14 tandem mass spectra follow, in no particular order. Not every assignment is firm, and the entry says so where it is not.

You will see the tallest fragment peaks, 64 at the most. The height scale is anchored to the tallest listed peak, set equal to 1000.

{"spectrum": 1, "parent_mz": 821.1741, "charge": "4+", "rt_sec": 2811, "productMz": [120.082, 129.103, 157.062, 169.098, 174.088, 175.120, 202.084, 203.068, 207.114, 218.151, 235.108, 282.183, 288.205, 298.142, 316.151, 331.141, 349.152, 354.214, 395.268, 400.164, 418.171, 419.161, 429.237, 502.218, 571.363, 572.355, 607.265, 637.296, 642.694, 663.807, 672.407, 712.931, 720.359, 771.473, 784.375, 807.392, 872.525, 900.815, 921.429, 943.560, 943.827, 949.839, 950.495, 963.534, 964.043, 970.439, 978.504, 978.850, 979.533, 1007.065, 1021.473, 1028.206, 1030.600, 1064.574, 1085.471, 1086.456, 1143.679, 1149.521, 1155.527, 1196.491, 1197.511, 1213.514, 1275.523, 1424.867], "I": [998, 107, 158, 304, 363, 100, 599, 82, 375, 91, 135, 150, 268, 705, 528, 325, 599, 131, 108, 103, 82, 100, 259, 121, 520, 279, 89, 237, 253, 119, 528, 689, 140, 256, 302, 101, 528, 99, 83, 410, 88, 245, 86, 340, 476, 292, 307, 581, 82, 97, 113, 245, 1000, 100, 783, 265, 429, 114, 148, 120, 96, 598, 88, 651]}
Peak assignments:
120.08: Imm-F
129.10: y1-H2O
169.10: PA internal
174.09: a2
202.08: b2
203.07: SD internal
207.11: SF-CO internal
218.15: y2
235.11: SF internal
282.18: PAL internal
331.14: b3-H2O
349.15: b3
354.21: PQK internal
395.27: PALL internal
418.17: b4-H2O
419.16: b4-NH3
502.22: PTDST internal
571.36: y5
642.69: y19 3+
672.41: y6
712.93: y14 2+
771.47: y7
872.53: y8
943.56: y9
963.53: y19 2+
964.04: y19 2+ M+1
978.50: y28 3+
1007.07: y20 2+
1030.60: y10
1143.68: y11
1155.53: b10
1424.87: y14
Peptide call: NSFSFSDEKLNSPTDSTPALLSATVTPQKAK
Conf.: very likely
Could also be: -
Calculated mass: 3280.6463 Da
Bonds covered: 14 of 30
Protein: Regulator of cell cycle RGCC (RGCC, Q9H4X1)
Species: Homo sapiens
Measured neutral mass: 3280.667 Da

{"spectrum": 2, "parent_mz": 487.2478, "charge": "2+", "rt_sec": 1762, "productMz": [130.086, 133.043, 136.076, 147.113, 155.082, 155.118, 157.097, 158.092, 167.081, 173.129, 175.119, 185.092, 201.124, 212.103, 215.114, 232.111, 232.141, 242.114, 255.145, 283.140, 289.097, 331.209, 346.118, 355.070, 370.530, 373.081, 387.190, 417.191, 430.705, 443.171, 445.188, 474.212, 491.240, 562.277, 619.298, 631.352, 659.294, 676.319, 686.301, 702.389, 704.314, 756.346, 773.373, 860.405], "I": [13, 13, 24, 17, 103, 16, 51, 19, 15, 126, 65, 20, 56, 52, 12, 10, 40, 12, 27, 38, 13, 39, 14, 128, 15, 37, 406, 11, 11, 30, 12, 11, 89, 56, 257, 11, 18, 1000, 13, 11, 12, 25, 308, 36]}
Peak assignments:
133.04: Imm-C(cam)
155.08: PG internal
157.10: VG internal
158.09: y1-NH3
167.08: SP-H2O internal
173.13: a2
175.12: y1
185.09: SP internal
201.12: b2
212.10: PGG internal
215.11: y2-NH3
232.14: y2
242.11: SPG internal
283.14: PGGA internal
289.10: GAC[+57.0215] internal
331.21: y3
346.12: GGAC[+57.0215] internal
387.19: y8 2+
430.71: y9 2+
443.17: PGGAC[+57.0215] internal
474.21: y4-NH3
491.24: y4
562.28: y5
619.30: y6
659.29: y7-NH3
676.32: y7
756.35: y8-NH3
773.37: y8
860.41: y9
Peptide call: LSPGGAC[+57.0215]VGR
Conf.: near certain
Could also be: -
Calculated mass: 972.4811 Da
Bonds covered: 9 of 9
Protein: Fibrillin-3 (FBN3, Q75N90)
Species: Homo sapiens
Measured neutral mass: 972.481 Da

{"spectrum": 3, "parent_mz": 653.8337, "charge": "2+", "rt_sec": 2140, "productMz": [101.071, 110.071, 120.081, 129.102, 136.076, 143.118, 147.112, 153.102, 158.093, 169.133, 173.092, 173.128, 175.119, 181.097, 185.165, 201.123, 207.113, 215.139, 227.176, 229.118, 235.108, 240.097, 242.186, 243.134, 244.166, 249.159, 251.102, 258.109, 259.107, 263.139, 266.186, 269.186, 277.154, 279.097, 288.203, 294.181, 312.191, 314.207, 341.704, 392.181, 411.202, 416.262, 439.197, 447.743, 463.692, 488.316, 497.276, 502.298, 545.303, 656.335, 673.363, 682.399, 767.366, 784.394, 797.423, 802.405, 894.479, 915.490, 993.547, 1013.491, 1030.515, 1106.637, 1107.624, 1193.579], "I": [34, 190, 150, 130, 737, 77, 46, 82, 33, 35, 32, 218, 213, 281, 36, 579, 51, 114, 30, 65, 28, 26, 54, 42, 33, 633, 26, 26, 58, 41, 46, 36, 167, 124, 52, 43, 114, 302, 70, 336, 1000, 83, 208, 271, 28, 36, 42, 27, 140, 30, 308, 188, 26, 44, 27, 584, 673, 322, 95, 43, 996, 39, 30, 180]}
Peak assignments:
101.07: Imm-Q
136.08: Imm-Y
158.09: y1-NH3
175.12: y1
201.12: DI-CO internal
215.14: IE-CO internal
229.12: DI internal
240.10: EQ-H2O internal
243.13: IE internal
249.16: a2
251.10: YD-CO internal
258.11: EQ internal
277.15: b2
279.10: YD internal
288.20: y2
392.18: b3
416.26: y3
545.30: y4
656.34: y5-NH3
673.36: y5
784.39: y6-H2O
802.41: y6
915.49: y7
1013.49: y8-NH3
1030.52: y8
1193.58: y9
Peptide call: LYDIEQQ[+0.9840]QIR
Conf.: very likely
Could also be: -
Calculated mass: 1305.6565 Da
Bonds covered: 9 of 9
Protein: Lambda-crystallin homolog (CRYL1, Q9Y2S2)
Species: Homo sapiens
Measured neutral mass: 1305.653 Da

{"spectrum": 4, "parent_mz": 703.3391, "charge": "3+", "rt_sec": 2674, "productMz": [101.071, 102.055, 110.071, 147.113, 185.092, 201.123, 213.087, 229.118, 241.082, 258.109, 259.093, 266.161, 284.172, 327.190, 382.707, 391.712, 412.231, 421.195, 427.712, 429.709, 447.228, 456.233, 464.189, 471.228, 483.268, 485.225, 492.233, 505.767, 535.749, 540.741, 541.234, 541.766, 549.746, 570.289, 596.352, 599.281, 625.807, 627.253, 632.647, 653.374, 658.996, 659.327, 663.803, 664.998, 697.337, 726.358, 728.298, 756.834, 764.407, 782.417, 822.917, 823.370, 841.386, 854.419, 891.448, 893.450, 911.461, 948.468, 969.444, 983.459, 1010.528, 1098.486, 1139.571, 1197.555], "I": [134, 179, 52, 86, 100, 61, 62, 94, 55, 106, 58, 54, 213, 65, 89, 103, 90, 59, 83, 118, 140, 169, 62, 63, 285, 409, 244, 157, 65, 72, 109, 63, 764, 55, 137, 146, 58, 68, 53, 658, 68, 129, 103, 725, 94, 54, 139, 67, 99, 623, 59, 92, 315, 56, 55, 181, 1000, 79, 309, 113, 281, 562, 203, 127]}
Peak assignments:
101.07: Imm-Q
102.06: Imm-E
110.07: Imm-H
147.11: y1
185.09: a2
201.12: EV-CO internal
213.09: b2
229.12: EV internal
241.08: EE-H2O internal
258.11: QE internal
259.09: EE internal
266.16: y2-H2O
284.17: y2
327.19: y6 2+
382.71: y7-H2O 2+
391.71: y7 2+
412.23: y3
421.20: b8 2+
447.23: y8-H2O 2+
456.23: y8 2+
464.19: b5
483.27: y4
485.23: b9 2+
505.77: y9 2+
540.74: b10-H2O 2+
541.23: b10-NH3 2+
549.75: b10 2+
570.29: y10 2+
596.35: y5
599.28: b11 2+
625.81: y11-NH3 2+
627.25: b6
632.65: y17 3+
653.37: y6
663.80: b12 2+
665.00: y18 3+
697.34: parent-H2O 3+
728.30: b7
756.83: b14 2+
764.41: y7-H2O
782.42: y7
822.92: y14 2+
823.37: b8-H2O
841.39: b8
891.45: y15 2+
893.45: y8-H2O
911.46: y8
948.47: y17 2+
969.44: b9
1010.53: y9
1098.49: b10
1139.57: y10
1197.56: b11
Peptide call: DPGGHYTLQEVEEGLAQHK
Conf.: near certain
Could also be: -
Calculated mass: 2106.9970 Da
Bonds covered: 17 of 18
Protein: Alanine--glyoxylate aminotransferase (AGXT, P21549)
Species: Homo sapiens
Measured neutral mass: 2106.995 Da

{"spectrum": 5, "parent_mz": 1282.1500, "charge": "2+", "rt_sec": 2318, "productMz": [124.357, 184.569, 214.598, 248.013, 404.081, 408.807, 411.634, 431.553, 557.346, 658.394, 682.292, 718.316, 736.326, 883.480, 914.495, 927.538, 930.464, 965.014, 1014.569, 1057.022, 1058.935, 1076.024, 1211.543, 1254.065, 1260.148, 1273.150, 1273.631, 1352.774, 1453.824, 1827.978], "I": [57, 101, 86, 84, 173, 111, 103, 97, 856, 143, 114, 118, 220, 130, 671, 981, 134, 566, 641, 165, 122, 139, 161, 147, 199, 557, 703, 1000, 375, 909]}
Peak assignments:
557.35: y5
658.39: y6
718.32: b7-H2O
736.33: b7
914.50: y17 2+
927.54: y9
965.01: y18 2+
1014.57: y10
1211.54: b11
1273.15: parent-H2O 2+
1273.63: parent-NH3 2+
1352.77: y13
1453.82: y14
1827.98: y17
Peptide call: SSSLEMTPYNTPQLSPATTPANKK
Conf.: very likely
Could also be: -
Calculated mass: 2562.2636 Da
Bonds covered: 8 of 23
Protein: GTPase-activating protein and VPS9 domain-containing protein 1 (GAPVD1, Q14C86)
Species: Homo sapiens
Measured neutral mass: 2562.285 Da

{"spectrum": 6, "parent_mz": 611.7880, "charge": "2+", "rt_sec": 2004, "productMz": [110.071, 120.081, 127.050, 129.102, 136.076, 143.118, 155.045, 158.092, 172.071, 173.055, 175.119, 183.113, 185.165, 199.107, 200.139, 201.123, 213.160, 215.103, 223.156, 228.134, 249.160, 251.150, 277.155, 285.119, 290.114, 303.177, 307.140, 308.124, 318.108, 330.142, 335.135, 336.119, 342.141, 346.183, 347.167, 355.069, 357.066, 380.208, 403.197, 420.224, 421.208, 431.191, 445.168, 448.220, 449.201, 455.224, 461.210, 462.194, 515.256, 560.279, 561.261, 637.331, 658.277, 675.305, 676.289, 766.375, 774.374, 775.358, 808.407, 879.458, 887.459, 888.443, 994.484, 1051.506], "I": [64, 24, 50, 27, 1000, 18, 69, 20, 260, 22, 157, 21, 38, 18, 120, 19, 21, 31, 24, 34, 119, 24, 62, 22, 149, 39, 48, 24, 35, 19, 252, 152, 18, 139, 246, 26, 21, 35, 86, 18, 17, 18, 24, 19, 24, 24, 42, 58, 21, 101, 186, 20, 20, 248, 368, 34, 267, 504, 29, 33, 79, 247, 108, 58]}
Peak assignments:
136.08: Imm-Y
155.05: b2-NH3
158.09: y1-NH3
172.07: b2
173.06: DG internal
175.12: y1
185.17: LV-CO internal
213.16: LV internal
215.10: VD internal
249.16: YL-CO internal
277.16: YL internal
307.14: a3
318.11: b3-NH3
330.14: y3-NH3
335.14: b3
347.17: y3
420.22: a4
431.19: b4-NH3
445.17: y4-NH3
448.22: b4
462.19: y4
561.26: y5
658.28: y6-H2O
676.29: y6
775.36: y7
888.44: y8
1051.51: y9
Peptide call: GNYLVDVDGN[+0.9840]R
Conf.: near certain
Could also be: -
Calculated mass: 1221.5626 Da
Bonds covered: 8 of 10
Protein: 4-aminobutyrate aminotransferase, mitochondrial (ABAT, P80404)
Species: Homo sapiens
Measured neutral mass: 1221.561 Da

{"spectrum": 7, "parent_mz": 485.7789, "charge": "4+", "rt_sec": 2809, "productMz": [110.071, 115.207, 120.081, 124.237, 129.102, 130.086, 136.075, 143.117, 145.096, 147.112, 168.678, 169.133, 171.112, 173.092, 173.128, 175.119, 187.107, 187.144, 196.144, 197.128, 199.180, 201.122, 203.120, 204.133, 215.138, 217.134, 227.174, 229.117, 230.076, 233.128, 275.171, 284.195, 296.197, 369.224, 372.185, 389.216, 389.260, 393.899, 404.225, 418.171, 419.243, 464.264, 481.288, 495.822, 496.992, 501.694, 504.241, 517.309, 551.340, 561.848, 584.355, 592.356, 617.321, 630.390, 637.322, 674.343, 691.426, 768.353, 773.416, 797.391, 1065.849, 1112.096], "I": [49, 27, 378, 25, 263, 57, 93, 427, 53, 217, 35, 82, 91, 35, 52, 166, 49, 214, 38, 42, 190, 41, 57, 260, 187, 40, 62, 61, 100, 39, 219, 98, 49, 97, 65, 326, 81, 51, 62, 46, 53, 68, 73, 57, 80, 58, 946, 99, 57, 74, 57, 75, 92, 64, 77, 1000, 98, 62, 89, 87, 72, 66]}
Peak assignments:
129.10: y1-H2O
130.09: y1-NH3
143.12: GL-CO internal
147.11: y1
169.13: PV-CO internal
171.11: GL internal
173.13: VT-CO internal
187.11: y2-NH3
187.14: TL-CO internal
197.13: PV internal
199.18: LL-CO internal
201.12: VT internal
204.13: y2
215.14: TL internal
227.17: LL internal
229.12: LD internal
230.08: DN internal
233.13: b4-NH3 2+
275.17: y3
372.19: y4-NH3
389.22: y4
464.26: b4-H2O
504.24: y5
584.36: b10 2+
592.36: b5-H2O
617.32: y6
674.34: y7
691.43: b6-H2O
773.42: y8
Peptide call: EPVRKVTLLMVGLDNAGK
Conf.: very likely
Could also be: -
Calculated mass: 1939.0925 Da
Bonds covered: 8 of 17
Protein: ADP-ribosylation factor-like protein 13B (ARL13B, Q3SXY8)
Species: Homo sapiens
Measured neutral mass: 1939.086 Da

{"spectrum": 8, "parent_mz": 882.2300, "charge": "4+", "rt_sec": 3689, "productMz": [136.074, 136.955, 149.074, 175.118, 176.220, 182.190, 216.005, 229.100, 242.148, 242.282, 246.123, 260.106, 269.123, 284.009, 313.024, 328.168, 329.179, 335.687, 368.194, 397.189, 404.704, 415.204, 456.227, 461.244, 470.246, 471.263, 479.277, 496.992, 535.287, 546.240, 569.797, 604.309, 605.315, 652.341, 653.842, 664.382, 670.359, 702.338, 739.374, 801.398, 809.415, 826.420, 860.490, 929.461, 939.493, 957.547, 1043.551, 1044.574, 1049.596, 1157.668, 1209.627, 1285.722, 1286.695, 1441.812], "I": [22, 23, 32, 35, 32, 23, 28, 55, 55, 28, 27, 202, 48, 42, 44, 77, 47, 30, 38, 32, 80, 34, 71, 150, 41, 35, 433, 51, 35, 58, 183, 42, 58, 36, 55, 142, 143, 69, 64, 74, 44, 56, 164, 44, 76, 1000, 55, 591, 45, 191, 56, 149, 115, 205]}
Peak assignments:
175.12: y1
229.10: PM internal
242.15: LQ internal
260.11: b2
328.17: PMV internal
329.18: SLQ internal
456.23: b4
479.28: y8 2+
546.24: PMVSM internal
652.34: b6-H2O
664.38: y5
670.36: b6
860.49: y7
957.55: y8
1043.55: y19 2+
1044.57: y9
1157.67: y10
1209.63: b12-H2O
1285.72: y11
1441.81: y13
Peptide call: MQPVTIASLQASVLPMVSMVGVQLSPPVTFQLR at M+1
Conf.: very likely
Could also be: -
Calculated mass: 3523.8969 Da
Bonds covered: 12 of 32
Protein: Nucleoplasmin-2 (NPM2, Q86SE8)
Species: Homo sapiens
Measured neutral mass: 3524.891 Da (M+1 peak)

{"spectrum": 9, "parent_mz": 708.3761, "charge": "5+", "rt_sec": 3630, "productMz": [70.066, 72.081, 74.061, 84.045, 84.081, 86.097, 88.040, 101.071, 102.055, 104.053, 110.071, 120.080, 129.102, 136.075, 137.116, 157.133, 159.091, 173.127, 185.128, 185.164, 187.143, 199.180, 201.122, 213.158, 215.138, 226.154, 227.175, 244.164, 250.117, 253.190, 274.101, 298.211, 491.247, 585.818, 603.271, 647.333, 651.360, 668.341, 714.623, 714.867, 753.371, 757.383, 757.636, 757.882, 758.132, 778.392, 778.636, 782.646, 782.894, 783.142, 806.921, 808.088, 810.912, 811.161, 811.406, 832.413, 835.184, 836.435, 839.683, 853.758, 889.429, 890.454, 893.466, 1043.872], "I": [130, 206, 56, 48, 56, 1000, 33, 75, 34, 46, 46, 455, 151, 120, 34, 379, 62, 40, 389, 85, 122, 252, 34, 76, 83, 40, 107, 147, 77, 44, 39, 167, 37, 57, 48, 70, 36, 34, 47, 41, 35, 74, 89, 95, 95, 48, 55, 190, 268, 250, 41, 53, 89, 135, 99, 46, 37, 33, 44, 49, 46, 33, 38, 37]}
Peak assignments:
70.07: Imm-P
72.08: Imm-V
74.06: y1 2+
84.05: Imm-E-H2O
84.08: Imm-K-NH3
86.10: Imm-L/I
88.04: Imm-D
101.07: Imm-Q
102.06: Imm-E
110.07: Imm-H
120.08: Imm-F
129.10: y1-H2O
136.08: Imm-Y
157.13: a2
159.09: Imm-W
173.13: VT-CO internal
185.13: b2
187.14: LT-CO internal
199.18: LL-CO internal
201.12: VT internal
215.14: LT internal
226.15: y2-H2O
227.18: LL internal
244.16: y2
274.10: TGD internal
298.21: b3
Peptide call: ALLLTGDFSQAGNKGHHVWVTKDELGDYLKPK
Conf.: toss-up
Could also be: -
Measured neutral mass: 3536.844 Da

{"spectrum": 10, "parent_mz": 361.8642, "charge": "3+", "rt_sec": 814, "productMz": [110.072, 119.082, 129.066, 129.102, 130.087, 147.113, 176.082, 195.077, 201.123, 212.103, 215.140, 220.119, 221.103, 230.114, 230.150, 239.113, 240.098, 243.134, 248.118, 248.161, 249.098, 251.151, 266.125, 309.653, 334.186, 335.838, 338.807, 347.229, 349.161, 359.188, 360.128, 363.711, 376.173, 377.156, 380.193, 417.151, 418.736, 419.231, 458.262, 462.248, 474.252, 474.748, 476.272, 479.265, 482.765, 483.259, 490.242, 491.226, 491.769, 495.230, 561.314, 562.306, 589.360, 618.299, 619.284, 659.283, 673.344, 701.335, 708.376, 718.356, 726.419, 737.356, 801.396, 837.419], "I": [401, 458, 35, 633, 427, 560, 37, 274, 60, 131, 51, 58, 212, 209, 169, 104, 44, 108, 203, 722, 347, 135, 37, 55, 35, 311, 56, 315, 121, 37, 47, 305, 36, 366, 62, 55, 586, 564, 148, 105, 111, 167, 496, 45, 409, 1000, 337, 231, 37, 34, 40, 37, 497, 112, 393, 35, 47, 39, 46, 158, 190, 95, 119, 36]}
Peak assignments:
110.07: Imm-H
129.10: y1-H2O
130.09: y1-NH3
147.11: y1
201.12: VT internal
212.10: b2-H2O
215.14: LE-CO internal
230.11: b2
230.15: y2-H2O
239.11: b4-H2O 2+
243.13: LE internal
248.12: b4 2+
248.16: y2
251.15: HL internal
266.13: QH internal
347.23: y3
363.71: y6 2+
380.19: HLE internal
418.74: y7-H2O 2+
419.23: y7-NH3 2+
458.26: y4-H2O
476.27: y4
482.77: y8-H2O 2+
483.26: y8-NH3 2+
491.77: y8 2+
495.23: b4
589.36: y5
726.42: y6
737.36: b6
Peptide call: TQQHLEVTK
Conf.: near certain
Could also be: -
Calculated mass: 1082.5720 Da
Bonds covered: 8 of 8
Protein: RUN and FYVE domain-containing protein 2 (RUFY2, Q8WXA3)
Species: Homo sapiens
Measured neutral mass: 1082.571 Da

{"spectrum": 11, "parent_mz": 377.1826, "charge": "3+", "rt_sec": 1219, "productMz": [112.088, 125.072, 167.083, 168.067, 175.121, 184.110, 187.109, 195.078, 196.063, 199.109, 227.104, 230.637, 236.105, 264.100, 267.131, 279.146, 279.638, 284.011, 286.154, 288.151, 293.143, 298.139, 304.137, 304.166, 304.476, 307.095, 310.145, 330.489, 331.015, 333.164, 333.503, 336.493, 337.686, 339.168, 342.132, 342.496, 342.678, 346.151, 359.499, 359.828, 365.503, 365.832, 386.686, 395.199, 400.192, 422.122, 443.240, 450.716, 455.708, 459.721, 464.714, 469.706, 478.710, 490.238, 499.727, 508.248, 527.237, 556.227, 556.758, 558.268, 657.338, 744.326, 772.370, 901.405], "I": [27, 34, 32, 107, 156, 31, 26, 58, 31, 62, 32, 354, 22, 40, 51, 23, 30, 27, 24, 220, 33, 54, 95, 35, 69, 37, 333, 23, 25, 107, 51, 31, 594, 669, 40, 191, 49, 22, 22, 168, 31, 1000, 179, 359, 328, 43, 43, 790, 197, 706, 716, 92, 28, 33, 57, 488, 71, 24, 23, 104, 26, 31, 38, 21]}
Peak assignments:
112.09: Imm-R-NH3
175.12: y1
184.11: a2
195.08: b2-NH3
199.11: PE-CO internal
227.10: PE internal
230.64: y3 2+
279.15: y4-H2O 2+
279.64: y4-NH3 2+
286.15: y2-H2O
288.15: y4 2+
304.17: y2
337.69: y5 2+
339.17: y8 3+
342.13: PED internal
386.69: y6-NH3 2+
395.20: y6 2+
443.24: y3-NH3
450.72: y7-H2O 2+
459.72: y7 2+
508.25: y8 2+
556.23: PEDVD internal
558.27: y4-NH3
657.34: y5-NH3
772.37: y6-NH3
901.41: y7-NH3
Peptide call: NPEDVDRER
Conf.: near certain
Could also be: -
Calculated mass: 1128.5160 Da
Bonds covered: 8 of 8
Protein: Casein kinase I isoform epsilon (CSNK1E, P49674)
Species: Homo sapiens
Measured neutral mass: 1128.526 Da

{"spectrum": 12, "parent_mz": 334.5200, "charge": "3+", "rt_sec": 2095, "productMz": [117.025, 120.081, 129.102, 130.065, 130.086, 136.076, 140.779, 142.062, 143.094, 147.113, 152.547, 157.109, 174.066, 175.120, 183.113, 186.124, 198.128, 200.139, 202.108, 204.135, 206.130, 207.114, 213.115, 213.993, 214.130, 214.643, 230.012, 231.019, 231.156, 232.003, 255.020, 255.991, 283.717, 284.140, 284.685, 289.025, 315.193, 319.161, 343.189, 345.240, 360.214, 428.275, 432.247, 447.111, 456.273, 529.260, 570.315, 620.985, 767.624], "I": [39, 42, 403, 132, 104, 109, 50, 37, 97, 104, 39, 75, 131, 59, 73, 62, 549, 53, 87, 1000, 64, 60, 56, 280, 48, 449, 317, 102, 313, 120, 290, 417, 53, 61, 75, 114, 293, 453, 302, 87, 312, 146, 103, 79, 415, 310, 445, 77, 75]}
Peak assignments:
129.10: y1-H2O
130.09: y1-NH3
147.11: y1
186.12: y2-H2O
204.14: y2
315.19: a2
319.16: y3
343.19: b2
428.28: a3
432.25: y4
456.27: b3
529.26: y5-NH3
570.32: b4
Peptide call: RWINIDGK
Conf.: very likely
Could also be: -
Calculated mass: 1000.5454 Da
Bonds covered: 6 of 7
Protein: Regulator of G-protein signaling 9 (RGS9, O75916)
Species: Homo sapiens
Measured neutral mass: 1000.538 Da

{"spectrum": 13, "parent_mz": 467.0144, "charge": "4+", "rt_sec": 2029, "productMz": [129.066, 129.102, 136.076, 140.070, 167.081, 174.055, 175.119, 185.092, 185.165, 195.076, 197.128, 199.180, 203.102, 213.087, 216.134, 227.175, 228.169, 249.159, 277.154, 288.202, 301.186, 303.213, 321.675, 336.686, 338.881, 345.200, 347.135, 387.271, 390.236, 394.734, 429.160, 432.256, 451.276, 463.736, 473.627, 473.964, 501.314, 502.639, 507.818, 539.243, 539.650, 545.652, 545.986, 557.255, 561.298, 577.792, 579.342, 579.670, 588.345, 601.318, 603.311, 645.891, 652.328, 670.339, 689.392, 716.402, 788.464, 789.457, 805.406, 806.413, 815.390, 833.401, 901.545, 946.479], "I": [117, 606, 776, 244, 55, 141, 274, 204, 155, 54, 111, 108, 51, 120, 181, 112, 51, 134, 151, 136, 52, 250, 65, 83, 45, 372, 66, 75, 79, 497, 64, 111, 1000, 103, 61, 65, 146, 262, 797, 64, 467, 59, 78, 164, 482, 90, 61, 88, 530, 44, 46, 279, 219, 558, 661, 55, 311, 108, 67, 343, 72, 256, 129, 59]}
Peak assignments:
136.08: Imm-Y
175.12: y1
199.18: LL-CO internal
203.10: a2
213.09: b2-H2O
216.13: SK internal
227.18: LL internal
228.17: VK internal
249.16: IY-CO internal
277.15: IY internal
301.19: y7 3+
303.21: y2
336.69: y5-NH3 2+
338.88: y8 3+
345.20: y5 2+
390.24: IYL internal
394.73: y6 2+
429.16: b4-H2O
432.26: y3
451.28: y7 2+
473.63: y11 3+
473.96: y11 3+ M+1
502.64: y12 3+
507.82: y8 2+
545.65: y13 3+
545.99: y13 3+ M+1
557.26: b5-H2O
561.30: y4
645.89: y10 2+
670.34: b6-H2O
689.39: y5
788.46: y6
833.40: b7-H2O
901.55: y7
946.48: b8-H2O
Peptide call: ETESKIYLLVKEEKR
Conf.: near certain
Could also be: -
Calculated mass: 1864.0306 Da
Bonds covered: 12 of 14
Protein: Collectin-11 (COLEC11, Q9BWP8)
Species: Homo sapiens
Measured neutral mass: 1864.028 Da

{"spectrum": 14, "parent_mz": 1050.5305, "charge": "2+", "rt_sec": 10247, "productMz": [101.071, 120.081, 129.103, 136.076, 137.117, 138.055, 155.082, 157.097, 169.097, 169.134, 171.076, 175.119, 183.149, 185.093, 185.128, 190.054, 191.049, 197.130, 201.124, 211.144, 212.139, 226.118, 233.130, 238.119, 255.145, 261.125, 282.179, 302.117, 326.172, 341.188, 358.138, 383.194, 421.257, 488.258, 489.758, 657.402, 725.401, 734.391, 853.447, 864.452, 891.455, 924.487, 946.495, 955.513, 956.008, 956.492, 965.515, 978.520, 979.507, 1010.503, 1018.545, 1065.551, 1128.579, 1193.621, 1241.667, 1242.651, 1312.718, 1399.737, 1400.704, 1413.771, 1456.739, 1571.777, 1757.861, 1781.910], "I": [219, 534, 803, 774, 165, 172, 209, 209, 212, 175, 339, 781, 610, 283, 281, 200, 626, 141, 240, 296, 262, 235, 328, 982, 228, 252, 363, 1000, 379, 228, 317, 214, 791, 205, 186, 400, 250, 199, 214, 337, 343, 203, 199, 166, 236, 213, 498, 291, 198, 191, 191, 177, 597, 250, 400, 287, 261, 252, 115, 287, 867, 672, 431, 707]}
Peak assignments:
120.08: Imm-F
136.08: Imm-Y
175.12: y1
183.15: PL-CO internal
185.13: AL internal
191.05: b1
211.14: PL internal
255.15: b2-CH4SO
302.12: b2-NH3
326.17: PLD internal
383.19: PLDG internal
421.26: y3
864.45: y8
891.46: y17 2+
946.50: y18-H2O 2+
955.51: y18 2+
956.01: y18 2+ M+1
965.52: y9
1128.58: y10
1241.67: y11
1399.74: y13
1456.74: y14
1571.78: y15
1781.91: y17
Peptide call: [+43.0058]-M[+15.9949]KPLDGSALYTGSALDFVR
Conf.: near certain
Could also be: -
Calculated mass: 2099.0357 Da
Bonds covered: 11 of 18
Protein: Collagen alpha-3(VI) chain (COL6A3, P12111)
Species: Homo sapiens
Measured neutral mass: 2099.046 Da

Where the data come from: organism=Homo sapiens. Digestion protease: trypsin. Fragmentation method: HCD.